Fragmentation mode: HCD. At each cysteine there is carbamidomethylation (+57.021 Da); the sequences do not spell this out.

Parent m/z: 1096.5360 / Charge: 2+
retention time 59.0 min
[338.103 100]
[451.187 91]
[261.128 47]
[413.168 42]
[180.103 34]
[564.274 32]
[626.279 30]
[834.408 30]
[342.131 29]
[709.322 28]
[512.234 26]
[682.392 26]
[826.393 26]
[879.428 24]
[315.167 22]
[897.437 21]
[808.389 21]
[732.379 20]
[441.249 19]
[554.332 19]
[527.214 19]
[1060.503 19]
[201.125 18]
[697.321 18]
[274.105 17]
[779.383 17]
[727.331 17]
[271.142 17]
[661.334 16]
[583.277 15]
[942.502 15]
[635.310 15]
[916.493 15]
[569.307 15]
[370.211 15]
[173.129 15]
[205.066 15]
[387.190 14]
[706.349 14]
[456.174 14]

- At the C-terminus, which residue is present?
  D = aspartate.

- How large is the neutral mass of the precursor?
  Multiplying (m/z − 1.00728) by 2 gives a neutral mass of 2191.057 Da.

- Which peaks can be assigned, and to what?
  338.103 y3, 451.187 y4, 564.274 y5, 635.310 y6, 706.349 y7, 834.408 y8, 201.125 b2, 315.167 b3, 727.331 b7, 826.393 b8, 897.437 b9, 1060.503 b10, 274.105 y3-CH4SO, 387.190 y4-CH4SO, 709.322 b7-H2O, 808.389 b8-H2O, 879.428 b9-H2O, 173.129 a2, 205.066 internal M(ox)G, 261.128 internal LM(ox), 271.142 internal QAA, 342.131 internal PDE, 370.211 internal AAVQ, 413.168 internal PDEA, 456.174 internal NPDE, 583.277 internal PDEAVA

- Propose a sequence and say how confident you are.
    SINPDEAVAYGAAVQAAILM(ox)GD	99%